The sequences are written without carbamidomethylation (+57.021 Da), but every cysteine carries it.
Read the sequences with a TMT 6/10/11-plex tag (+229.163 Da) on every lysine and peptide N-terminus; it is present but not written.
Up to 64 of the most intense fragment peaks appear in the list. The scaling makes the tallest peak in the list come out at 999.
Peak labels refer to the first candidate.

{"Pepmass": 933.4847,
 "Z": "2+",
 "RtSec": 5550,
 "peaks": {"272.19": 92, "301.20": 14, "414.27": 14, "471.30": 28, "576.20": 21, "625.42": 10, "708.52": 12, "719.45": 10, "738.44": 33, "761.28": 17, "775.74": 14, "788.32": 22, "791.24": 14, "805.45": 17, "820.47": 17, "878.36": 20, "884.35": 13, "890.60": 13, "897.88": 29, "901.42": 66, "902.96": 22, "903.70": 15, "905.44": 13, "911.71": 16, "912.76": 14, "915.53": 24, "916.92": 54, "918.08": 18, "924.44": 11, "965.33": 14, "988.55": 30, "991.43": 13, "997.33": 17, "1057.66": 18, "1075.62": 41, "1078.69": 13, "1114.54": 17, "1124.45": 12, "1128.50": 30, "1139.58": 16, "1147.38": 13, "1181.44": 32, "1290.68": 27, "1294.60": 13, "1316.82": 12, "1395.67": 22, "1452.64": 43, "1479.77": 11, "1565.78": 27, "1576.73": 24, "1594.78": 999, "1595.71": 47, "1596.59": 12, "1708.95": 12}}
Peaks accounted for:
y2: 272.19
b1: 301.20
b3: 471.30
b5: 625.42
b6: 738.44
y8: 878.36
b7: 901.42
b8: 988.55
b9: 1075.62
y10: 1128.50
y13: 1395.67
y14: 1452.64
b13: 1479.77
y15: 1565.78
b14-H2O: 1576.73
b14: 1594.78
b14 13C: 1595.71
Candidate sequences:
1. ALGPGIYSSPGSYDPR: almost certain
Modified residues: only the fixed ones
Calculated mass: 1864.9522 Da
Error: +1.4 ppm
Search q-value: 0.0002
Species: Homo sapiens

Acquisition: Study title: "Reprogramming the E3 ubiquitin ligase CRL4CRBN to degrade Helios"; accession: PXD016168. Source species: Homo sapiens. Enzyme: trypsin. Precursors were fragmented using CID; instrument: Orbitrap Fusion Lumos. Fragment m/z values are accurate only to about 0.5.